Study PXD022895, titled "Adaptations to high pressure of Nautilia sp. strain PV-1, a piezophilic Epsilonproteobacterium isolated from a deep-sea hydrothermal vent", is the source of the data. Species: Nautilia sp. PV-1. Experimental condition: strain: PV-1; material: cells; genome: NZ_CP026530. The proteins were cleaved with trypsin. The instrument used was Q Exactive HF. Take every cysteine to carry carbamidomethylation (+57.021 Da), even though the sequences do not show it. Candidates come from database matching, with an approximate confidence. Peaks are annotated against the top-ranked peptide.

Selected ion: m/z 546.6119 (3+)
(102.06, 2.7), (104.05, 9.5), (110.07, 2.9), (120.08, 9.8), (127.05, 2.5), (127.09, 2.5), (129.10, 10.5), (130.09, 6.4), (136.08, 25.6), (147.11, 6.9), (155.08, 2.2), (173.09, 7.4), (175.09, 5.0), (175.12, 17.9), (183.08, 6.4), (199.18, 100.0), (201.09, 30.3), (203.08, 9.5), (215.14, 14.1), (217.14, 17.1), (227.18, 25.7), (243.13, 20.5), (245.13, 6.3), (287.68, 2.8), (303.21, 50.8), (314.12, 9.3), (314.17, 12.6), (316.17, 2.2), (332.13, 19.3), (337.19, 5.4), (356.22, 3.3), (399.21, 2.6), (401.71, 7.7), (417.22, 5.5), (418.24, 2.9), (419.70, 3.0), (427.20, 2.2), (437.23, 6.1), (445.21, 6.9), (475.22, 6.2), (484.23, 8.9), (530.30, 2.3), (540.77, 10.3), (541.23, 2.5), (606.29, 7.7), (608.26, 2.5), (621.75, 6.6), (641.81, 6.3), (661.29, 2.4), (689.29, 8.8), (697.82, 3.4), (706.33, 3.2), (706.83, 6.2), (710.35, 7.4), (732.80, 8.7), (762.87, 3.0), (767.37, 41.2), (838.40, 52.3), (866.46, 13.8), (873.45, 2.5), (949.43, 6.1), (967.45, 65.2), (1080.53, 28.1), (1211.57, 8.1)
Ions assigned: 102.06 is imm(E) | 104.05 is imm(M) | 136.08 is imm(Y) | 173.09 is EA-CO internal | 175.09 is AM-CO internal | 175.12 is y1 | 183.08 is EA-H2O internal | 199.18 is a2 | 201.09 is EA internal | 203.08 is AM internal | 215.14 is LE-CO internal | 217.14 is MI-CO internal | 227.18 is b2 | 243.13 is LE internal | 245.13 is MI internal | 303.21 is y2 | 314.12 is EAM-H2O internal | 314.17 is LEA internal | 316.17 is AMI internal | 332.13 is EAM internal | 356.22 is b3 | 418.24 is y3 | 419.70 is y7^2 | 445.21 is LEAM internal | 475.22 is y8-H2O^2 | 484.23 is y8^2 | 540.77 is y9^2 | 606.29 is y10^2 | 641.81 is y11^2 | 706.33 is y12^2 | 710.35 is y5 | 762.87 is y13^2 | 767.37 is y6 | 838.40 is y7 | 949.43 is y8-H2O | 967.45 is y8 | 1080.53 is y9 | 1211.57 is y10
Candidate: LLEAMIEAGYEDKR
Reliability: firm
Mods: none
Chemical formula: C71H116N18O24S
Theoretical neutral mass: 1636.8131 Da
Error: +0.5 ppm
Bond coverage: 12 of 13
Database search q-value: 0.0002
Order taken from the database: Y10-E11